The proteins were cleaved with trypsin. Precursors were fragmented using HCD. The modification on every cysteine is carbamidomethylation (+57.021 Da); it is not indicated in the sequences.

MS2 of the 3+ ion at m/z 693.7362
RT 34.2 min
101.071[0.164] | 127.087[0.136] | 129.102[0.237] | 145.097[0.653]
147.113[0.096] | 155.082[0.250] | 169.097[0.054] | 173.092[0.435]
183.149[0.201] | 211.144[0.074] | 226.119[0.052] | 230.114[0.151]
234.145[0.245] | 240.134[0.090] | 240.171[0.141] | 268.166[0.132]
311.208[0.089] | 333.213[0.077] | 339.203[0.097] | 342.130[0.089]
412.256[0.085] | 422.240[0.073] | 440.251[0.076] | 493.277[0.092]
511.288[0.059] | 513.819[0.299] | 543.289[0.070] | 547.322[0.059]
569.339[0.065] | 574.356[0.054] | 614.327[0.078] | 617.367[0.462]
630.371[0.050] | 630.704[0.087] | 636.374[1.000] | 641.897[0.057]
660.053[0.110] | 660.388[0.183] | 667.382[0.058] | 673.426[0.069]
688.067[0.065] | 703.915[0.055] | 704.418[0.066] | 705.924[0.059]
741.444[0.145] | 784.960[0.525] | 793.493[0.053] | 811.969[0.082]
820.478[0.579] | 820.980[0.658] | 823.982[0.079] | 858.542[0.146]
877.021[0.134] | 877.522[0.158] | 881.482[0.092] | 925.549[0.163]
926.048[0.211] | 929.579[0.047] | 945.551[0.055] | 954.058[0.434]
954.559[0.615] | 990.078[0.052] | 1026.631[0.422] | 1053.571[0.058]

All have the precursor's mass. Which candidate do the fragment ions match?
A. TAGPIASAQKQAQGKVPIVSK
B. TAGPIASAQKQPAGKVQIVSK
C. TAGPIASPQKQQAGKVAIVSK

B

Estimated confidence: very strong, 99%
Fragment ions: {"147.113": "y(1)+", "234.145": "y(2)+", "333.213": "y(3)+", "574.356": "y(5)+", "673.426": "y(6)+", "858.542": "y(8)+", "929.579": "y(9)+", "1026.631": "y(10)+", "513.819": "y(10)++", "641.897": "y(12)++", "705.924": "y(13)++", "741.444": "y(14)++", "784.960": "y(15)++", "820.478": "y(16)++", "877.021": "y(17)++", "925.549": "y(18)++", "617.367": "y(18)+++", "954.058": "y(19)++", "636.374": "y(19)+++", "660.053": "y(20)+++", "173.092": "b(2)+", "230.114": "b(3)+", "440.251": "b(5)+", "511.288": "b(6)+", "1053.571": "b(11)+", "129.102": "y(1)-H2O+", "569.339": "y(11)-NH3++", "811.969": "y(16)-NH3++", "945.551": "y(19)-NH3++", "155.082": "b(2)-H2O+", "422.240": "b(5)-H2O+", "493.277": "b(6)-H2O+", "145.097": "a(2)+", "412.256": "a(5)+", "688.067": "precursor-NH3+++", "169.097": "int(PA)", "183.149": "int(PI-CO)", "211.144": "int(PI)", "226.119": "int(QP)", "268.166": "int(GPI)", "339.203": "int(AGPI)", "101.071": "immonium Q", "660.388": "y(20)+++ iso1", "820.980": "y(16)++ iso1", "877.522": "y(17)++ iso1", "926.048": "y(18)++ iso1", "954.559": "y(19)++ iso1"}